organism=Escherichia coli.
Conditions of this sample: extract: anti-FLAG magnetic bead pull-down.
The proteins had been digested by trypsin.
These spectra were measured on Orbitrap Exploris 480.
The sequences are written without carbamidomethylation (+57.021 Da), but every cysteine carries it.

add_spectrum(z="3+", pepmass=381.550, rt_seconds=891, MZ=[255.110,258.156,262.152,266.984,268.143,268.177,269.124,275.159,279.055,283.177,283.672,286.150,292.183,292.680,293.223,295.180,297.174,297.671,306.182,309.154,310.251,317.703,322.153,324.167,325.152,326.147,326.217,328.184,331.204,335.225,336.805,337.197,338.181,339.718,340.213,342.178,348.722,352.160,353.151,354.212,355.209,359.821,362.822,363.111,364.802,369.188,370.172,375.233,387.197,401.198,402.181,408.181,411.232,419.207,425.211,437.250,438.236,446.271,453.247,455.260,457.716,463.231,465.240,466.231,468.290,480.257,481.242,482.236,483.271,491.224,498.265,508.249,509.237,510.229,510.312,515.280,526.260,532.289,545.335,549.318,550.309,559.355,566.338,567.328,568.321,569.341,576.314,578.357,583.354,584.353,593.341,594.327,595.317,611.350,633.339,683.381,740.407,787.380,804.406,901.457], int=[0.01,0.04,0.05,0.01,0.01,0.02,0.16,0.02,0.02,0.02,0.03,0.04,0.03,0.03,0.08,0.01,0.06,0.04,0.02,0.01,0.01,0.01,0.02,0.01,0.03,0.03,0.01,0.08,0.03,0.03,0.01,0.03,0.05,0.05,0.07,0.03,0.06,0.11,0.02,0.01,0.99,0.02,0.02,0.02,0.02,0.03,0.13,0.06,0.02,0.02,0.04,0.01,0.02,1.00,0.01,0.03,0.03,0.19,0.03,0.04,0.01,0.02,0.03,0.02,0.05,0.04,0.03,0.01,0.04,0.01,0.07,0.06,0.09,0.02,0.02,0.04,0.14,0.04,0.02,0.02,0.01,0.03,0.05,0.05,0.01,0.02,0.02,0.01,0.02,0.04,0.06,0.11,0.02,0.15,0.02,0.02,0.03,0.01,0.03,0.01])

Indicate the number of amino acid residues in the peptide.
Residues: 10.

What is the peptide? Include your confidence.
#1 IKPGNTLPM[Oxidation]R, near certain

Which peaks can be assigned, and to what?
419.207: y3 | 355.209: y3-CH4SO | 269.124: int(PGN) | 611.350: b6 | 370.172: int(PGNT) | 594.327: b6-NH3 | 593.341: b6-H2O | 297.174: b6-H2O(2+) | 468.290: y4-CH4SO | 515.280: y9(2+) | 258.156: y2-CH4SO | 532.289: y4 | 402.181: y3-NH3 | 297.671: b6-NH3(2+) | 740.407: y7-CH4SO | 804.406: y7 | 401.198: y3-H2O | 583.354: a6 | 283.177: int(KPG) | 633.339: y5 | 569.341: y5-CH4SO | 306.182: b6(2+) | 683.381: y6-CH4SO | 322.153: y2 | 510.312: b5 | 787.380: y7-NH3 | 354.212: b7-NH3(2+) | 901.457: y8

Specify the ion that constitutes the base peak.
The ion at m/z 419.207 is y3, corresponding to the last 3 residues (PMR), charge 1+.

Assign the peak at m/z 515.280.
The peak at m/z 515.280 is assigned to y9(2+), which represents the last 9 residues (KPGNTLPMR), charge 2+.

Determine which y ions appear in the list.
y2, y3, y4, y5, y7, y8 and y9.